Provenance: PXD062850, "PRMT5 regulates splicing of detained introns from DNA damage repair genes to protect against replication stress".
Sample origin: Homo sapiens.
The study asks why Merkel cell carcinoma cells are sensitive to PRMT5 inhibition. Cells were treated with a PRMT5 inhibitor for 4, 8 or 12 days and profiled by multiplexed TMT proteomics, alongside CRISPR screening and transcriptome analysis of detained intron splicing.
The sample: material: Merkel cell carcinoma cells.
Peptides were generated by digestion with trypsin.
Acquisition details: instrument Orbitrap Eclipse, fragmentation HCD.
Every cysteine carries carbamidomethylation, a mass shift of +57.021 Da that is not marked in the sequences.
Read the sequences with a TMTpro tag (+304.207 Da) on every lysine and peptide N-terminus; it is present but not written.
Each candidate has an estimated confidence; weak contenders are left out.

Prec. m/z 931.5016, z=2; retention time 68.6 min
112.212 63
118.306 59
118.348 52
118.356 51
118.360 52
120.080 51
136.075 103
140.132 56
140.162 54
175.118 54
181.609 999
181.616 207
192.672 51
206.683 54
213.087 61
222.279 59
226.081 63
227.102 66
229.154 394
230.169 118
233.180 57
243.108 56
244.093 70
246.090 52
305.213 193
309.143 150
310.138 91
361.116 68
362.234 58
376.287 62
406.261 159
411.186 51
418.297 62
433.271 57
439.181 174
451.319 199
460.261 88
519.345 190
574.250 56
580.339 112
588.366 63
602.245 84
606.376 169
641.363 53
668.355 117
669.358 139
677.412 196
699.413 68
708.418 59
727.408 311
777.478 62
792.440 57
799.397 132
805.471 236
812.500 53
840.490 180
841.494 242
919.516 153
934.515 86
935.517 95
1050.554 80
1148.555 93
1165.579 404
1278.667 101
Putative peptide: TISAQNMDILQNPL - 99%
PTMs: only the fixed ones
Source protein: Alpha-N-acetylgalactosaminidase (NAGA, P17050)
Position in protein: 288-301
Taxon: Homo sapiens
Precursor neutral mass: 1860.989 Da
Termini: one end was not made by the enzyme
Ions assigned:
229.154,y_2
406.261,b_1
519.345,b_2
606.376,b_3
677.412,b_4
805.471,b_5
919.516,b_6
1050.554,b_7
1165.579,b_8
1278.667,b_9
588.366,b_3-H2O
1148.555,b_8-NH3
777.478,a_5
361.116,internal-NMD
305.213,tag ion